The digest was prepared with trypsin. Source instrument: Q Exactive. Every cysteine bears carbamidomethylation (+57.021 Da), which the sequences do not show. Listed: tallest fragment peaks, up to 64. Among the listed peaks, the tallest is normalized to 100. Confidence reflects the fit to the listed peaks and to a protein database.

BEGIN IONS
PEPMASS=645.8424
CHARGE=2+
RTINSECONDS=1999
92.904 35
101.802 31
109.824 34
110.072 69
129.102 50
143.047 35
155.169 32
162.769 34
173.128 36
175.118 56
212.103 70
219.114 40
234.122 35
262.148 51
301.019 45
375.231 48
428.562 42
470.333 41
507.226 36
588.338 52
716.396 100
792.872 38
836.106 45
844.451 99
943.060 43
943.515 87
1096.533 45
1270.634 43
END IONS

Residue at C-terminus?
R, that is, arginine.

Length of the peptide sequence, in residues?
It contains 11 residues.

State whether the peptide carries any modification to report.
Yes, modified as follows: oxidation on M3.

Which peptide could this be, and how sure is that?
ISM[+15.9949]VQQNVLSR (firm, 99%)

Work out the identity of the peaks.
173.13 [a2], 175.12 [y1], 262.15 [y2], 375.23 [y3], 588.34 [y5], 716.40 [y6], 844.45 [y7], 943.52 [y8]

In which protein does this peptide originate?
non-specific protein-tyrosine kinase (NITMOv2_3413, A0A0K2GFR4), residues 74 to 84.

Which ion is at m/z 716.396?
The peak at m/z 716.396 belongs to y6, i.e. the last 6 residues (QNVLSR), charge 1+.

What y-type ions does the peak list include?
y1, y2, y3, y5, y6, y7 and y8.